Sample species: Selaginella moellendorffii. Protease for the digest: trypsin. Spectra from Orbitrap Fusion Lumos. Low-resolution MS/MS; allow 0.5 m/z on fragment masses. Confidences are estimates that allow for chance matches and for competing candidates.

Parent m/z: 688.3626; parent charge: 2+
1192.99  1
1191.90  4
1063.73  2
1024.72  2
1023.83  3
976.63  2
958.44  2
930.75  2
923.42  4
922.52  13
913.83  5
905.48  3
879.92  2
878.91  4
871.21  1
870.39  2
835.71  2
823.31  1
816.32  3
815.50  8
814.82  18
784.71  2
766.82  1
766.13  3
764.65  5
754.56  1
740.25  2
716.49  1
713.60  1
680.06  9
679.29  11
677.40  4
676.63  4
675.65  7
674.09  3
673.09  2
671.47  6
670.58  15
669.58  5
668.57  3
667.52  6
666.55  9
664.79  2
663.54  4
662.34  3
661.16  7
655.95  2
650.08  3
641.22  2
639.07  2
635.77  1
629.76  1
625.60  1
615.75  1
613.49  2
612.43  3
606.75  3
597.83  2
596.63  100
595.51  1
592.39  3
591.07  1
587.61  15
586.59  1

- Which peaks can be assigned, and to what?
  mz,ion
592.39,y5+
663.54,y6+
764.65,y7+
835.71,y8+
922.52,y9+
1023.83,y10+
1191.90,y12+
596.63,y12++
612.43,b7+
784.71,b9+
587.61,y12-H2O++
679.29,prec-H2O++
923.42,y9+ iso1
1024.72,y10+ iso1
1192.99,y12+ iso1

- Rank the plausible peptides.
  1) AIPATSATANTTTR - 99%

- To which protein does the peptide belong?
  C2 NT-type domain-containing protein (SELMODRAFT_446601, D8SSU7), residues 378 to 391.